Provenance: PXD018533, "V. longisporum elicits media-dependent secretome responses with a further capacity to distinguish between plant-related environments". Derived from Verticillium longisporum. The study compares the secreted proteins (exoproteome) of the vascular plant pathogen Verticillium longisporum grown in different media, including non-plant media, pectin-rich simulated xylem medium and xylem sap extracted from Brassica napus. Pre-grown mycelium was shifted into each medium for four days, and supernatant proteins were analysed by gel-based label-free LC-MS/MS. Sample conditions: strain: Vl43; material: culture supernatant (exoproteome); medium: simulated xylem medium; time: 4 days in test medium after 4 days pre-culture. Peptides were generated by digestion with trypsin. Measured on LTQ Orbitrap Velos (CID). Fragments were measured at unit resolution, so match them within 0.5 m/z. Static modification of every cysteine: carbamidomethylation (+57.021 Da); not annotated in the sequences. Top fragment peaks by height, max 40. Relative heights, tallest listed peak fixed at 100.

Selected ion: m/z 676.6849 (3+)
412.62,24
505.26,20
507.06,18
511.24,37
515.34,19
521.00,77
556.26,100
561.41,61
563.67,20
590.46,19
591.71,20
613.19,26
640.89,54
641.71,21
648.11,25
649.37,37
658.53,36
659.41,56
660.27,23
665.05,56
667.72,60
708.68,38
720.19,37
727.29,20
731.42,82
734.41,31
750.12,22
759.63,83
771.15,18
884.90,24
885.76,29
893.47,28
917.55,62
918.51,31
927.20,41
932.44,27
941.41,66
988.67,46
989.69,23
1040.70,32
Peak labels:
y4+ 561.41
y6+ +GL 731.42
y8+ +GQ[+0.9840] 917.55
y9+ +A 988.67
y14++ 759.63
b6+ 511.24
b11+ 1040.70
b11++ 521.00
b12++ +A 556.26
b14++ +GQ[+0.9840] 649.37
b16++ +GL 734.41
b18++ +DW 884.90
b19++ +L 941.41
b19-H2O++ 932.44
y8+ isotope 918.51
y9+ isotope 989.69
Proposed sequence: VGSPAVTNSNIAGQ[+0.9840]GLDWLK
Confidence: probable
Also possible: none in contention
Modified residues: deamidation on Q14; Elemental formula: C89H142N24O30; Monoisotopic mass: 2027.0324 Da; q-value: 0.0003; Observed mass: 2027.033 Da; Order not fixed by the main ion series: V1-V6, T7-I11, G13-Q14, G15-L16, D17-W18